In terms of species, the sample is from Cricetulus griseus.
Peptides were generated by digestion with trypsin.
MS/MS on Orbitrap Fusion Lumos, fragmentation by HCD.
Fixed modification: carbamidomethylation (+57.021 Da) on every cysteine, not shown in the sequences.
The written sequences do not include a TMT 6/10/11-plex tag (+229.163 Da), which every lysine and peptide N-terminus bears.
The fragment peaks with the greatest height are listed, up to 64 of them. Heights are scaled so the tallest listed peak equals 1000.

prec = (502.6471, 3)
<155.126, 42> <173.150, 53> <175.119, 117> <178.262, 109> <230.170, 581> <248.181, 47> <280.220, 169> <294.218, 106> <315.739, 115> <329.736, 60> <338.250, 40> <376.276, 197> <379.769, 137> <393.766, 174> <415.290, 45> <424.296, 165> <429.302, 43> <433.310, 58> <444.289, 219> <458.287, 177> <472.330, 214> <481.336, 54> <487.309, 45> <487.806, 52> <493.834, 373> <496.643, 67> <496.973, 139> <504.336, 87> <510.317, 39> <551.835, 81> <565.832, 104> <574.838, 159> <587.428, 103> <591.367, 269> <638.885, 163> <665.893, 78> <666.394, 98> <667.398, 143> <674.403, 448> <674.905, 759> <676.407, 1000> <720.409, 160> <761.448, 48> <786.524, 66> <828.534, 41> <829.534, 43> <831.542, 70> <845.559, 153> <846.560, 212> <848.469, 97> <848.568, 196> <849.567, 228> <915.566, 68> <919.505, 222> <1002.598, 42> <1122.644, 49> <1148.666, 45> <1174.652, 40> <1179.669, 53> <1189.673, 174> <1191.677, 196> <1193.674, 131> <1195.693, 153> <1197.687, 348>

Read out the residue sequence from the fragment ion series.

The precursor ion at m/z 502.6471 carries charge 3+, so its neutral mass is 1504.919 Da.

y series, reading in from the C-terminus, initial value water plus a proton (19.018):
y1 376.276: +357.258 = K(+229.16)
y2 504.336: +128.060 = Q
y3 591.367: +87.031 = S
y4 720.409: +129.042 = E
y5 848.469: +128.060 = Q
y6 919.505: +71.036 = A
From the final y ion to the full peptide (MH+): 586.42 = K(+229.16) with the terminal +229.16

b ladder as read from the N-terminus, with a proton (1.007) as the base:
b1 587.428: +586.421 = K(+229.16) with the terminal +229.16
b3 786.524: +199.096 = possibly A + Q
b4 915.566: +129.042 = E
b5 1002.598: +87.032 = S
Spacing between the final b ion and MH+ minus water: 485.32 = possibly K(+229.16) + Q

The peptide matched here is KAQESQK; its mass is calculated as 1504.918 Da.

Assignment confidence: high, 99%
Fragment assignments:
230.170  whole tag
591.367  y3
919.505  y6
376.276  y1
458.287  b4 2+
393.766  b3 2+
720.409  y4
496.973  parent-NH3 3+
294.218  b1 2+
565.832  b6 2+
587.428  b1
848.469  y5
504.336  y2
915.566  b4
496.643  parent-H2O 3+
786.524  b3
329.736  b2 2+
487.309  y2-NH3
1002.598  b5